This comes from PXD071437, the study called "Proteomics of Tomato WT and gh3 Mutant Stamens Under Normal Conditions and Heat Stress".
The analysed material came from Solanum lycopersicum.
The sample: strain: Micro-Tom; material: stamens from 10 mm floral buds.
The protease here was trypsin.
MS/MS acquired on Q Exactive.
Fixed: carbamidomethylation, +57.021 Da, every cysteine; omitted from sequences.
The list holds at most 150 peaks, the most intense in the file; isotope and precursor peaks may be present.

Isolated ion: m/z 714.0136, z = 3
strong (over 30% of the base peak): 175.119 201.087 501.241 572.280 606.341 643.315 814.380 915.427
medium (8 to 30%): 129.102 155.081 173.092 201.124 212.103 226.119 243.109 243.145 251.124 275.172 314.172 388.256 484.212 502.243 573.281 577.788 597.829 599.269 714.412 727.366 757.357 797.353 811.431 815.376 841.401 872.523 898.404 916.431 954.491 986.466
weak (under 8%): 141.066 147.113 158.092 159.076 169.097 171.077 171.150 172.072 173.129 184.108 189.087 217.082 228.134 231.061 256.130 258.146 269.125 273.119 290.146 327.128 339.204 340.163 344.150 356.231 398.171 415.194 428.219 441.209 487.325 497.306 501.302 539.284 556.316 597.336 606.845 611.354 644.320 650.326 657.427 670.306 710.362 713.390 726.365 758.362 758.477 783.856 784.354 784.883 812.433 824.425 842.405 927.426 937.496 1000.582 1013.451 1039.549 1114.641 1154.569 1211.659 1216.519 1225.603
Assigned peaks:
* 141.066 = internal-AS-H2O
* 158.092 = y1-NH3
* 159.076 = internal-AS
* 169.097 = internal-PA
* 172.072 = internal-GN
* 173.092 = a2
* 173.129 = internal-SI-CO
* 175.119 = y1
* 184.108 = internal-PN-CO
* 201.087 = b2
* 201.124 = internal-SI
* 212.103 = internal-PN
* 228.134 = internal-LN
* 231.061 = internal-DD
* 243.109 = internal-GNA
* 243.145 = internal-NK
* 251.124 = y4^2
* 256.130 = internal-PAS
* 273.119 = y2-NH3
* 290.146 = y2
* 314.172 = b3
* 327.128 = internal-PND
* 356.231 = internal-LNK
* 428.219 = b4
* 484.212 = y4-NH3
* 501.241 = y4
* 502.243 = y4 13C
* 539.284 = b5-NH3
* 572.280 = y5
* 573.281 = y5 13C
* 577.788 = b11^2
* 599.269 = internal-PASIDD
* 643.315 = y6
* 644.320 = y6 13C
* 757.357 = y7
* 758.362 = y7 13C
* 783.856 = y16-H2O^2
* 784.354 = y16-NH3^2
* 784.883 = b16^2
* 797.353 = y8-NH3
* 811.431 = b8
* 812.433 = b8 13C
* 814.380 = y8
* 898.404 = y9-NH3
* 915.427 = y9
* 916.431 = y9 13C
* 986.466 = y10
* 1039.549 = b10
* 1154.569 = b11
* 1216.519 = y12
* 1225.603 = b12
First choice: AELNKPASIDDATGNAAPNDR (prob. 0.99)
PTMs: none
Calculated mass: 2139.0192 Da
Error: -0.1 ppm
Species: Solanum lycopersicum
Observed mass: 2139.019 Da
Looks chimeric with: TDPNQNTGIVIQK [z=2] - y1 147.113, b2 217.082, y2 275.172, y3 388.256, y4 487.325, y6 657.427, y7 758.477, y8 872.523, y9 1000.582